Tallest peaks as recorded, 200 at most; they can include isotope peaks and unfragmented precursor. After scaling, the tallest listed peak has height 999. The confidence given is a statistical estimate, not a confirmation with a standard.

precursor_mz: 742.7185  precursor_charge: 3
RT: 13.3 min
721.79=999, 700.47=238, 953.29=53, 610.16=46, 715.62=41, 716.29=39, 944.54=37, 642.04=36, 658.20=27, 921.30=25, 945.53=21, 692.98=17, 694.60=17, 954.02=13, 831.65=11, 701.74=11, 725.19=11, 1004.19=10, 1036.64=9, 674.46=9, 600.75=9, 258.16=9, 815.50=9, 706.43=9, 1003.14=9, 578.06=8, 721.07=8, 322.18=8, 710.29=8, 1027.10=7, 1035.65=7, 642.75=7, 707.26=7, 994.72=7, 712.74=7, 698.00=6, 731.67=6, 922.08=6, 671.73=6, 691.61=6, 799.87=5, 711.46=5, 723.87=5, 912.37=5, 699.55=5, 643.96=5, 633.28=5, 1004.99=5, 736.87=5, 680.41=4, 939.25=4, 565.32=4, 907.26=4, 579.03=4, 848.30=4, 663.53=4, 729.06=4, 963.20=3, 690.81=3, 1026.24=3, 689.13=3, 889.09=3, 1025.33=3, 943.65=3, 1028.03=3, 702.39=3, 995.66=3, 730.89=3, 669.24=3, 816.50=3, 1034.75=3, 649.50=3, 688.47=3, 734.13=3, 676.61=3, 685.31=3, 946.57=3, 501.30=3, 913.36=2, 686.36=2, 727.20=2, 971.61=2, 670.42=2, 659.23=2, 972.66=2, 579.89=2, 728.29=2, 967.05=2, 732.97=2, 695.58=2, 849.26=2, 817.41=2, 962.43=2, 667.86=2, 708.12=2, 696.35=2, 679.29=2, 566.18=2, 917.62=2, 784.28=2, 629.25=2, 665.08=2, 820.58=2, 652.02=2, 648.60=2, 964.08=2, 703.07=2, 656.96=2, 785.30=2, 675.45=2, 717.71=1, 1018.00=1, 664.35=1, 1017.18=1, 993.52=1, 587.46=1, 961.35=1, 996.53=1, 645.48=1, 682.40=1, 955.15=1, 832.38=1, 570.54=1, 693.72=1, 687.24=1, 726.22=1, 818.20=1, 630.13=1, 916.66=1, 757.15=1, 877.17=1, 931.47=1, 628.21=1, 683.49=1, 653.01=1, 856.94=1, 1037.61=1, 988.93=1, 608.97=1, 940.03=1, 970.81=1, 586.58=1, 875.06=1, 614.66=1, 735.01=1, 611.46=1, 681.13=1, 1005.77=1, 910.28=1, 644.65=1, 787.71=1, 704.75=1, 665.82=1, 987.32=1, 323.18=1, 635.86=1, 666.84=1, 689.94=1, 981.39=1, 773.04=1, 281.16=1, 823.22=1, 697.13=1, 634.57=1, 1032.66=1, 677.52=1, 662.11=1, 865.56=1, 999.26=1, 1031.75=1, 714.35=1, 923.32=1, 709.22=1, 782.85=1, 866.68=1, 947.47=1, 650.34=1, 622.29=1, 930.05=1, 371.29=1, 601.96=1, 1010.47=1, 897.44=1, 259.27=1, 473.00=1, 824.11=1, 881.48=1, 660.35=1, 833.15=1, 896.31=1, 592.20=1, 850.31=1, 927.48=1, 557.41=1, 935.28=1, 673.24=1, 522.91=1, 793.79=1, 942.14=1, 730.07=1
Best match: [+229.1629]-K[+229.1629]VEEVRDAM[+15.9949]ENEM[+15.9949]R
Posterior probability: 90%
PTMs: a TMT 6/10/11-plex tag on the N-terminus, a TMT 6/10/11-plex tag on K1, oxidation on M9 and oxidation on M13
Molecular formula: C85[13C]8H158N24[15N]2O32S2
Calculated mass: 2225.1186 Da
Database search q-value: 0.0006
Protein match: MICOS complex subunit Mic60 (Immt, Q8CAQ8)
Peaks accounted for: 642.04 y10^2, 944.54 b4, 658.20 b7^2, 953.29 b12^2, 945.53 b4+i

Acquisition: The specimen is from Mus musculus. The protease used was trypsin. The peptide ions were fragmented by CID; the mass spectrometer was LTQ Orbitrap Velos. Fragment m/z values are accurate only to about 0.5.